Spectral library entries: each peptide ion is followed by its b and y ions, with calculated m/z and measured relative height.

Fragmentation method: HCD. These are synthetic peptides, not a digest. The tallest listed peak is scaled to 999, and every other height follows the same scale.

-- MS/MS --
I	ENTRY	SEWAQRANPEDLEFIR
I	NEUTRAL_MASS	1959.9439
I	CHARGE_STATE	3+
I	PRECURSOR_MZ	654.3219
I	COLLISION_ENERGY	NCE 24
175.119 | 13 y(1); 217.082 | 276 b(2);
403.161 | 94 b(3); 415.201 | 20 b(7)++;
435.271 | 32 y(3); 472.223 | 65 b(8)++;
474.198 | 64 b(4); 509.764 | 389 y(8)++;
564.314 | 78 y(4); 585.270 | 19 b(10)++;
642.784 | 25 b(11)++; 677.398 | 112 y(5);
680.354 | 81 y(11)++; 744.384 | 256 y(12)++;
779.902 | 569 y(13)++; 792.425 | 194 y(6);
829.395 | 52 b(7); 872.942 | 999 y(14)++;
943.438 | 231 b(8); 1018.520 | 265 y(8)

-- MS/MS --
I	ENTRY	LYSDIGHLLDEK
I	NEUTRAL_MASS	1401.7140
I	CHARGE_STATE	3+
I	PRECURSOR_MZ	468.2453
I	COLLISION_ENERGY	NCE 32
147.113 | 374 y(1); 276.155 | 602 y(2);
277.155 | 207 b(2); 377.708 | 251 y(6)++;
406.219 | 227 y(7)++; 462.761 | 242 y(8)++;
563.791 | 613 y(10)++; 617.350 | 361 y(5);
645.322 | 229 y(11)++; 754.409 | 293 y(6);
811.431 | 999 y(7)

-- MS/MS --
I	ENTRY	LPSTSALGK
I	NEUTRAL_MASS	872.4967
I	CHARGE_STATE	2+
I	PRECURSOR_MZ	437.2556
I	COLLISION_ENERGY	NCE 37
147.113 | 810 y(1); 204.134 | 543 y(2);
211.144 | 251 b(2); 317.218 | 451 y(3);
380.714 | 597 y(8)++; 388.255 | 205 y(4);
475.287 | 293 y(5); 557.293 | 103 b(6);
576.335 | 359 y(6); 663.367 | 999 y(7);
760.420 | 351 y(8)

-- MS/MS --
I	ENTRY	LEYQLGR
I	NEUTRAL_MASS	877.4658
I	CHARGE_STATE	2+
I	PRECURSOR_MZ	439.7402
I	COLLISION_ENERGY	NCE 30
175.119 | 131 y(1); 232.140 | 99 y(2);
243.134 | 381 b(2); 318.677 | 107 y(5)++;
345.224 | 170 y(3); 383.198 | 10 y(6)++;
406.197 | 23 b(3); 473.283 | 201 y(4);
636.346 | 999 y(5); 765.389 | 278 y(6)

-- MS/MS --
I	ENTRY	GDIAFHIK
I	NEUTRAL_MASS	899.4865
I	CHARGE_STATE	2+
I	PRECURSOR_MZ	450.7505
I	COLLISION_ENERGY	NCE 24
147.113 | 130 y(1); 173.056 | 133 b(2);
260.197 | 111 y(2); 286.140 | 283 b(3);
308.184 | 17 y(5)++; 321.156 | 7 b(6)++;
357.177 | 113 b(4); 364.726 | 711 y(6)++;
397.256 | 112 y(3); 422.240 | 142 y(7)++;
504.245 | 27 b(5); 544.324 | 474 y(4);
615.361 | 999 y(5); 641.304 | 67 b(6);
728.445 | 193 y(6); 754.388 | 69 b(7)

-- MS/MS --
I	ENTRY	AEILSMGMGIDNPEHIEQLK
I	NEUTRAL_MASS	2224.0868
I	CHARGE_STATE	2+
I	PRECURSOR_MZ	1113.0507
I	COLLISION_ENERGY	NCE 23
260.197 | 141 y(2); 314.171 | 407 b(3);
388.255 | 139 y(3); 427.255 | 88 b(4);
517.298 | 379 y(4); 630.382 | 223 y(5);
645.328 | 112 b(6); 702.349 | 211 b(7);
767.441 | 223 y(6); 790.891 | 112 y(14)++;
833.390 | 302 b(8); 856.411 | 454 y(15)++;
890.411 | 258 b(9); 899.927 | 550 y(16)++;
956.469 | 461 y(17)++; 983.456 | 357 b(18)++;
993.536 | 778 y(8); 1003.495 | 271 b(10);
1013.011 | 611 y(18)++; 1039.998 | 326 b(19)++;
1107.579 | 999 y(9); 1118.522 | 488 b(11);
1222.606 | 661 y(10); 1232.565 | 266 b(12);
1335.690 | 90 y(11); 1392.712 | 811 y(12);
1523.752 | 132 y(13); 1580.774 | 443 y(14)

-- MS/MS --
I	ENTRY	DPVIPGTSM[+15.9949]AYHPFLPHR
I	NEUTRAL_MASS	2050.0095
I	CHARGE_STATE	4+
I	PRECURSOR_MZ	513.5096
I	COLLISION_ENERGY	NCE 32
175.119 | 175 y(1); 205.119 | 56 y(3)++;
213.087 | 269 b(2); 312.155 | 999 b(3);
383.722 | 600 y(6)++; 409.231 | 603 y(3);
425.239 | 286 b(4); 452.251 | 175 y(7)++;
522.315 | 170 y(4); 533.783 | 53 y(8)++;
542.933 | 460 y(14)+++; 569.301 | 237 y(9)++;
579.314 | 41 b(6); 613.651 | 37 y(16)+++;
642.819 | 192 y(10)++; 669.383 | 129 y(5);
686.335 | 221 y(11)++; 736.859 | 77 y(12)++;
765.358 | 215 b(14)++; 765.370 | 215 y(13)++;
766.436 | 969 y(6); 813.896 | 43 y(14)++;
903.495 | 112 y(7); 1137.595 | 25 y(9)

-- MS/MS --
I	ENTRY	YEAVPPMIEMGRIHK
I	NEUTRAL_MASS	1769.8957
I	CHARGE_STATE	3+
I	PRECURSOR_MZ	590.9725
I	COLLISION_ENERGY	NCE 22
147.113 | 11 y(1); 293.113 | 269 b(2);
364.150 | 179 b(3); 463.219 | 98 b(4);
654.849 | 999 y(11)++; 704.384 | 133 y(12)++;
739.902 | 640 y(13)++; 741.419 | 13 y(6);
804.423 | 105 y(14)++

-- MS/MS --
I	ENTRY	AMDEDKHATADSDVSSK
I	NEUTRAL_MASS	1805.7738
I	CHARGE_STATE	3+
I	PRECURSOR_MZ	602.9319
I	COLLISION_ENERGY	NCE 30
147.113 | 132 y(1); 203.085 | 130 b(2);
234.145 | 68 y(2); 318.112 | 74 b(3);
321.177 | 160 y(3); 414.171 | 88 b(7)++;
420.245 | 108 y(4); 449.690 | 116 b(8)++;
500.214 | 76 b(9)++; 535.272 | 66 y(5);
559.260 | 143 y(11)++; 593.246 | 122 b(11)++;
622.304 | 79 y(6); 623.307 | 102 y(12)++;
680.821 | 77 y(13)++; 694.275 | 102 b(13)++;
745.342 | 101 y(14)++; 802.855 | 999 y(15)++;
808.368 | 157 y(8); 868.376 | 180 y(16)++;
909.416 | 176 y(9)

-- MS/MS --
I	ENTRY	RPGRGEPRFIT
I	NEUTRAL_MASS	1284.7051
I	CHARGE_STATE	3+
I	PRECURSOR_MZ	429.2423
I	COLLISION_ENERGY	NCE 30
120.066 | 313 y(1); 234.146 | 173 b(4)++;
254.161 | 78 b(2); 262.656 | 35 b(5)++;
311.183 | 50 b(3); 317.190 | 15 y(5)++;
327.178 | 694 b(6)++; 375.704 | 34 b(7)++;
380.218 | 563 y(3); 410.222 | 98 y(7)++;
453.754 | 51 b(8)++; 488.272 | 18 y(8)++;
516.783 | 43 y(9)++; 527.289 | 47 b(9)++;
565.309 | 999 y(10)++; 583.831 | 46 b(10)++;
633.372 | 585 y(5); 762.414 | 16 y(6);
819.436 | 85 y(7)